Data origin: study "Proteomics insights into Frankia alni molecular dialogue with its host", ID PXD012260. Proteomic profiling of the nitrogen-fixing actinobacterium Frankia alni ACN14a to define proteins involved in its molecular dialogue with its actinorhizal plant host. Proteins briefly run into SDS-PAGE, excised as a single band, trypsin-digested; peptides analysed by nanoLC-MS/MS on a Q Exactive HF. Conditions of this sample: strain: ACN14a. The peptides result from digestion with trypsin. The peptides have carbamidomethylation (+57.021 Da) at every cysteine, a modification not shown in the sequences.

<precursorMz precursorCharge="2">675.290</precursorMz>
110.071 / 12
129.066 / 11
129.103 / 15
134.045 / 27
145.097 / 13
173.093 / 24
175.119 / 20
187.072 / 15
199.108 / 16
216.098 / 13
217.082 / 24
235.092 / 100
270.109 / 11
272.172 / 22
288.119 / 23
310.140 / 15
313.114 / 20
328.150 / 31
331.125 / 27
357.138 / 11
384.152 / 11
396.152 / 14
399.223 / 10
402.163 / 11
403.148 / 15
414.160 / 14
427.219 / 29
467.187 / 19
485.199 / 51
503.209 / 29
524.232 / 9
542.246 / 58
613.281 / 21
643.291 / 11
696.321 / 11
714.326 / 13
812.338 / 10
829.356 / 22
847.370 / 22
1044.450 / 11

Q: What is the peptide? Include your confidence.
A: AGSDATPTEVDATD
Assignment confidence: 99%
Close rivals: nothing close

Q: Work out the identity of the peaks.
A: b2 (129.066), y1 (134.045), internal-AT-CO (145.097), internal-AT (173.093), internal-DA (187.072), internal-TP (199.108), b3 (216.098), y2-H2O (217.082), y2 (235.092), y3-H2O (288.119), internal-PTE-H2O (310.140), b4-H2O (313.114), internal-PTE (328.150), b4 (331.125), b5-H2O (384.152), b5 (402.163), y4-H2O (403.148), internal-PTEV (427.219), b6-H2O (485.199), b6 (503.209), internal-PTEVD (542.246), internal-PTEVDA (613.281), b9-H2O (812.338), y8-H2O (829.356), y8 (847.370), b11 (1044.450)

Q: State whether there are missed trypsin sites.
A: There are none.

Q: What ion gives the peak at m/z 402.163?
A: That peak, m/z 402.163, is b5: the first 5 residues (AGSDA), charge 1+.

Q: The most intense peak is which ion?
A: The peak at m/z 235.092 is the ion y2, which here means the last 2 residues (TD), charge 1+.

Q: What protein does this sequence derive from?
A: Threonine--tRNA ligase (thrS, Q0RTX6), residues 669 to 682.